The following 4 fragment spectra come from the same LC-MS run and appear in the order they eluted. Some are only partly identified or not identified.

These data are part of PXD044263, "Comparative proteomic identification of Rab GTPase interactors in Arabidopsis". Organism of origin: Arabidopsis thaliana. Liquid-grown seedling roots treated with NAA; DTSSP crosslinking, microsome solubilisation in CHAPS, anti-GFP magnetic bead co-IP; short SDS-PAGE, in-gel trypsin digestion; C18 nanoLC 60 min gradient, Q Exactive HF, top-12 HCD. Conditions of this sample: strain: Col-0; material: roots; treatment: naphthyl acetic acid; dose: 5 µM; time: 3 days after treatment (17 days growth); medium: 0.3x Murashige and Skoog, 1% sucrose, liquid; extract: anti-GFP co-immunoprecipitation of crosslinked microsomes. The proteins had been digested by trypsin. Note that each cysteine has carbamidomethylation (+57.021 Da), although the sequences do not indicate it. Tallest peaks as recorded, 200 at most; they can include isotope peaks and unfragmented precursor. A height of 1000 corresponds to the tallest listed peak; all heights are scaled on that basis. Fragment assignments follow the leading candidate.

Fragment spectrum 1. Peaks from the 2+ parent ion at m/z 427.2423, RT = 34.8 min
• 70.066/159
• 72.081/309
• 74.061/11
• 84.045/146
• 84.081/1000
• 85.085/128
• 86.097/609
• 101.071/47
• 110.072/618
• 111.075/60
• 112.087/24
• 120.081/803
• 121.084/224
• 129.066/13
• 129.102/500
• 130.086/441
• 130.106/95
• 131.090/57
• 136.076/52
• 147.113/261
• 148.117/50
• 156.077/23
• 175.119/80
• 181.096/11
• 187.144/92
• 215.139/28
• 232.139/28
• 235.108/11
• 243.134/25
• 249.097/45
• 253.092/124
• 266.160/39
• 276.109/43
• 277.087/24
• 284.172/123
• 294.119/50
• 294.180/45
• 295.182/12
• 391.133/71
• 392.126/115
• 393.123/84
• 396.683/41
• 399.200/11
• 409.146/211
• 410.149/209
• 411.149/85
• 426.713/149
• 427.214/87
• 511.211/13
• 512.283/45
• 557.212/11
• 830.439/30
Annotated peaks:
147.113 → y1 +K
284.172 → y2 +H
399.200 → y3 +D
512.283 → y4 +L
243.134 → b2 +LE
129.102 → y1-H2O
130.086 → y1-NH3
266.160 → y2-H2O
215.139 → a2
72.081 → imm V
84.045 → imm E-H2O
84.081 → imm K-NH3
86.097 → imm L/I
110.072 → imm H
85.085 → imm K-NH3 iso1
111.075 → imm H iso1
130.106 → y1-H2O iso1
131.090 → y1-NH3 iso1
148.117 → y1 iso1
Plausible peptides: {"LEVLDHK": 0.75}
Measured neutral mass: 852.470 Da

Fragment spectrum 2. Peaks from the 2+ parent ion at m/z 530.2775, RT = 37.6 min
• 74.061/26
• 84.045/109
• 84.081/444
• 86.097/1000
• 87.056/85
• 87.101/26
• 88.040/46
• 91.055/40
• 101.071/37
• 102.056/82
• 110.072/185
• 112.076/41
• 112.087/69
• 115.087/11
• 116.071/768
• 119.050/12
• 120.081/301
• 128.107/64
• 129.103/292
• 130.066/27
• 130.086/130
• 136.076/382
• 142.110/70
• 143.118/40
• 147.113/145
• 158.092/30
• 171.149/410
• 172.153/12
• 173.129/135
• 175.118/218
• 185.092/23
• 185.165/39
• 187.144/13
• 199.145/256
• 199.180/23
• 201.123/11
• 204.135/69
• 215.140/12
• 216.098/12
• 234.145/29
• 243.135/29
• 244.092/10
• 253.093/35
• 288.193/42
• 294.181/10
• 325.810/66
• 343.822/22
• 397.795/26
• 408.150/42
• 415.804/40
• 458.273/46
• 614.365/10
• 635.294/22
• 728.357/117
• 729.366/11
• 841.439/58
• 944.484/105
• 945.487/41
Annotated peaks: nothing assigned
Plausible peptides: unknown
Measured neutral mass: 1058.540 Da

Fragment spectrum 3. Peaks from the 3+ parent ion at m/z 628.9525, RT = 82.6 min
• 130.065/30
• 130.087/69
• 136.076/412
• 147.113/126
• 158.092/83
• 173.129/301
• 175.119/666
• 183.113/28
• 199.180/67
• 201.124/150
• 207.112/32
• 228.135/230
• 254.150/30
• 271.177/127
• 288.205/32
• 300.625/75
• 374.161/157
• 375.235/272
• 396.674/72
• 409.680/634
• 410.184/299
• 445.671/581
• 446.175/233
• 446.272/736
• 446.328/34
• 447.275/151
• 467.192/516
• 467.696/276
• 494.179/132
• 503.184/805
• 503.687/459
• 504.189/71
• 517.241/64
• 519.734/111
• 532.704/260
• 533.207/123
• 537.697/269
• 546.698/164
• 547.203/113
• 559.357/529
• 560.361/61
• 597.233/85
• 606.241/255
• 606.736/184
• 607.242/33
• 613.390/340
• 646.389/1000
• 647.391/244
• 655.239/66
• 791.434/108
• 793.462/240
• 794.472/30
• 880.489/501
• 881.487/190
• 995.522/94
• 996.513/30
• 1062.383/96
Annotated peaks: nothing assigned
Plausible peptides: none found
Measured neutral mass: 1883.836 Da

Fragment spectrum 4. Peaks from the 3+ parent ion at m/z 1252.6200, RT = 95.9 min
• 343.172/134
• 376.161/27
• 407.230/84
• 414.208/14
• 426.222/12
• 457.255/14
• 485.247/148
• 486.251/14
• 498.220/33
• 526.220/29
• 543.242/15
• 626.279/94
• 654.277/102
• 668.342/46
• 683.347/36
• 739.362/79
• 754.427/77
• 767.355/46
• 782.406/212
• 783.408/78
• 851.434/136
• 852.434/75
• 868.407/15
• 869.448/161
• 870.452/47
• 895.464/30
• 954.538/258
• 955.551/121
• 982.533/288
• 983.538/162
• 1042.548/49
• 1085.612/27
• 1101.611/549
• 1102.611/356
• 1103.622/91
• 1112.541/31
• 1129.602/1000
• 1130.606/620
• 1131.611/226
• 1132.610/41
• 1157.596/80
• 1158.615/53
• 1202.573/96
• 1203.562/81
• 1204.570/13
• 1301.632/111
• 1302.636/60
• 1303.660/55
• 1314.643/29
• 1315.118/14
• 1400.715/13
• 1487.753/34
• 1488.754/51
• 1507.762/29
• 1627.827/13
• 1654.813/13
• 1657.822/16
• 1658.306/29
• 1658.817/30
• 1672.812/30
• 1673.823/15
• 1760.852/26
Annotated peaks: nothing assigned
Plausible peptides: no reliable match
Measured neutral mass: 3754.838 Da